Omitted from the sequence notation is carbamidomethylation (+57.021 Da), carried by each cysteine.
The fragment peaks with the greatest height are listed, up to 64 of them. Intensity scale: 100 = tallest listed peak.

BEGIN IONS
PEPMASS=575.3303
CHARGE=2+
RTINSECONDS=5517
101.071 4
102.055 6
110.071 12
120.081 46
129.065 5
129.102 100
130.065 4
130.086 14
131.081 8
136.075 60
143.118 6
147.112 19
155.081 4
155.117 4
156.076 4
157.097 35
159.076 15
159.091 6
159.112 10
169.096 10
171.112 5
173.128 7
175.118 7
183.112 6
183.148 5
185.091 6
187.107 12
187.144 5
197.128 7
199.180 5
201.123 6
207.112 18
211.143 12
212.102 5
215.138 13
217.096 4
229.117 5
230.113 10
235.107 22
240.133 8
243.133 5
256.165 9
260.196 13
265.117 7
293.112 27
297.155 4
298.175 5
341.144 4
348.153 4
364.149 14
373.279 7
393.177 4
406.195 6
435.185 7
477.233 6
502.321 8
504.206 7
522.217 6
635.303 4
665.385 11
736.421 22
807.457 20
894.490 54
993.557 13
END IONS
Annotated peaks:
- y1, 147.11
- y2, 260.20
- y3, 373.28
- y4, 502.32
- y5, 665.39
- y6, 736.42
- y7, 807.46
- y8, 894.49
- y9, 993.56
- b2, 157.10
- b3, 256.17
- y1-NH3, 130.09
- a2, 129.10
- internal SA-CO, 131.08
- internal SA, 159.08
- internal VS-CO, 159.11
- internal VS-H2O, 169.10
- internal VS, 187.11
- internal AY-CO, 207.11
- internal SAA-H2O, 212.10
- internal EI-CO, 215.14
- internal SAA, 230.11
- internal AY, 235.11
- internal EI, 243.13
- internal YE-CO, 265.12
- internal YE, 293.11
- internal AYE, 364.15
- internal SAAY, 393.18
- internal YEI, 406.20
- internal AAYE, 435.19
- internal AYEI, 477.23
- imm E, 102.06
- imm Y, 136.08
Peptide call: GVVSAAYEIIK
Confidence in the match: very high, 99%
Also possible: none found
Precursor mass error: +1.7 ppm; Bonds covered: 9 of 10; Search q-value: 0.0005; Protein: L-lactate dehydrogenase (Bma-ldh-1, A0A0I9N7Y1); Protein positions: 252-262; Organism: Brugia malayi; Residues whose order the peaks leave open: G1-V2

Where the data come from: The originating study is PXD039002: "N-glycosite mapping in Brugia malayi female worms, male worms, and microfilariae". The material is from Brugia malayi. Sample conditions: material: microfilariae; time: microfilariae; treatment: PNGase F deglycosylation in 18O water; extract: total tryptic peptides (no enrichment). Proteins were proteolysed with trypsin. Data were collected with HCD fragmentation on Q Exactive.